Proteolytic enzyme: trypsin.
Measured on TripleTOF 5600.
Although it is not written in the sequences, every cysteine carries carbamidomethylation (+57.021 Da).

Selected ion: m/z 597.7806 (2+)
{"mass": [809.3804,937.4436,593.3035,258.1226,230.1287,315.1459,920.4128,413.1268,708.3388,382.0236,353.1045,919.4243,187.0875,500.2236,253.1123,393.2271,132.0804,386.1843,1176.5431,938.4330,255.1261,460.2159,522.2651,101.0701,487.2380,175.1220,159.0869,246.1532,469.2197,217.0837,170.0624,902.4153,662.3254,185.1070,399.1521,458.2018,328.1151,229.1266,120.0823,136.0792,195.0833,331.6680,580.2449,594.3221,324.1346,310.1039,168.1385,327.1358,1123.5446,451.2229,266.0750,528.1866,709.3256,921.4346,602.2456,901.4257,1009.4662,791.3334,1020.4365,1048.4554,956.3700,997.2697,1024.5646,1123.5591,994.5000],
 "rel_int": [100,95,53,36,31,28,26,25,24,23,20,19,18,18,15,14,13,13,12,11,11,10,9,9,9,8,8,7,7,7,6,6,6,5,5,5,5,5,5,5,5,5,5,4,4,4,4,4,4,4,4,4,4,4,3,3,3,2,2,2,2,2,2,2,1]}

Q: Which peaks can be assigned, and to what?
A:
m/z 175.1220: y1 +R
m/z 246.1532: y2 +A
m/z 393.2271: y3 +F
m/z 522.2651: y4 +E
m/z 593.3035: y5 +A
m/z 708.3388: y6 +D
m/z 809.3804: y7 +T
m/z 937.4436: y8 +Q
m/z 469.2197: y8++
m/z 258.1226: b2 +AW
m/z 386.1843: b3 +Q
m/z 487.2380: b4 +T
m/z 602.2456: b5 +D
m/z 1020.4365: b9
m/z 229.1266: y2-NH3
m/z 919.4243: y8-H2O
m/z 920.4128: y8-NH3
m/z 460.2159: y8-H2O++
m/z 230.1287: a2
m/z 217.0837: internal-TD
m/z 315.1459: internal-WQ
m/z 101.0701: immonium Q
m/z 120.0823: immonium F

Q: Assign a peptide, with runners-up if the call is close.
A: AWQTDAEFAR
How sure: high

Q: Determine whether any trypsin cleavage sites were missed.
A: No, none.

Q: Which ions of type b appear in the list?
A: b2, b3, b4, b5 and b9.

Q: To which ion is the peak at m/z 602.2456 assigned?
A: The peak at m/z 602.2456 comes from b5, that is, the first 5 residues (AWQTD), charge 1+.

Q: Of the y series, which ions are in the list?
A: y1, y2, y3, y4, y5, y6, y7 and y8.